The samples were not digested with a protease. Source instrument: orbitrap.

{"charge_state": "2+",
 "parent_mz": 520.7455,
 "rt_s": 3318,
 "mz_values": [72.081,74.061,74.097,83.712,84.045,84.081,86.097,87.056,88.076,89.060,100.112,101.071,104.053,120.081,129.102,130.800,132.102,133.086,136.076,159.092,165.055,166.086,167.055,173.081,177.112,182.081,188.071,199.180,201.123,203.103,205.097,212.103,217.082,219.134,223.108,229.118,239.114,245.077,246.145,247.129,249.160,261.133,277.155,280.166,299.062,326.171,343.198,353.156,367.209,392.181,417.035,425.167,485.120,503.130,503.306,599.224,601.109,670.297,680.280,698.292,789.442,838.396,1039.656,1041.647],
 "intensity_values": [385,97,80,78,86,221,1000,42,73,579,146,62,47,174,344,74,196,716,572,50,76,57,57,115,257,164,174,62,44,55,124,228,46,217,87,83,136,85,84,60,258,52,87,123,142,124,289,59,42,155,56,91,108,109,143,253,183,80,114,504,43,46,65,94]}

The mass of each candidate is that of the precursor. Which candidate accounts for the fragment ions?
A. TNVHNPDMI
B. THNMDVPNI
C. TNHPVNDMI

B, that is, THNMDVPNI.

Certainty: high
Peak assignments: 72.081 Imm-V; 74.061 a1; 86.097 Imm-L/I; 87.056 Imm-N; 104.053 Imm-M; 132.102 y1; 229.118 y2-NH3; 239.114 b2; 246.145 y2; 326.171 y3-NH3; 343.198 y3; 353.156 b3; 599.224 b5; 670.297 a6; 680.280 b6-H2O; 698.292 b6